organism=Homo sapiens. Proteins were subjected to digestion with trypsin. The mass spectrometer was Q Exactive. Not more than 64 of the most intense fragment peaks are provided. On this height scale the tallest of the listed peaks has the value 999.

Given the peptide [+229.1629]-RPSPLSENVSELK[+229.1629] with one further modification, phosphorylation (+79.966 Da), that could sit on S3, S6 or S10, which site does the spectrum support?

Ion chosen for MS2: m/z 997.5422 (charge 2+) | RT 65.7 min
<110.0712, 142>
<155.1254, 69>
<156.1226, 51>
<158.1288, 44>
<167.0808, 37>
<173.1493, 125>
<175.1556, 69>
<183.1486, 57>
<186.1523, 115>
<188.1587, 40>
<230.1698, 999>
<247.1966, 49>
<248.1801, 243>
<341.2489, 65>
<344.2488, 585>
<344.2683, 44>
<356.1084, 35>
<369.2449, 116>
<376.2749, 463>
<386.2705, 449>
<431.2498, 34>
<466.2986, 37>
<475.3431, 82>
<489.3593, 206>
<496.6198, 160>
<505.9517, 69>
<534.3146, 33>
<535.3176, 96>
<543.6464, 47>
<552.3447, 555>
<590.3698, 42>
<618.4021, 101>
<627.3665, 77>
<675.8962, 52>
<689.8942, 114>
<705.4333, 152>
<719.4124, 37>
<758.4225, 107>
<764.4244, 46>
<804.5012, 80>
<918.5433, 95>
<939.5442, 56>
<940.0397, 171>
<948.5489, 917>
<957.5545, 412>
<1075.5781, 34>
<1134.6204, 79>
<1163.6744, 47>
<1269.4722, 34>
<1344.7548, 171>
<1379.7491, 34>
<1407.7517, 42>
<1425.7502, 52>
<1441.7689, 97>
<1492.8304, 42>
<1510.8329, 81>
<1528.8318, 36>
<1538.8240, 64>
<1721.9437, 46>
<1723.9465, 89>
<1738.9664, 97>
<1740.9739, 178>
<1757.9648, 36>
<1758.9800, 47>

y8 at 1134.6204 and y10 at 1344.7548 can be matched with the modification on S3, but not with it on S6. Take y4 at 705.4333, y6 at 918.5433 and y10 at 1344.7548: this evidence fits S3 and not S10. Localized to S3: [+229.1629]-RPS[+79.9663]PLSENVSELK[+229.1629].

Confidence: firm, 99%
Fragment annotation: intact tag at 230.1698; y1 at 376.2749; b1 at 386.2705; b2-NH3 at 466.2986; y2 at 489.3593; b3-H3PO4 at 552.3447; y3 at 618.4021; y4 at 705.4333; y5 at 804.5012; y6 at 918.5433; precursor-H3PO4++ at 948.5489; y8 at 1134.6204; y10 at 1344.7548; b11-H3PO4 at 1407.7517; y12-H3PO4 at 1510.8329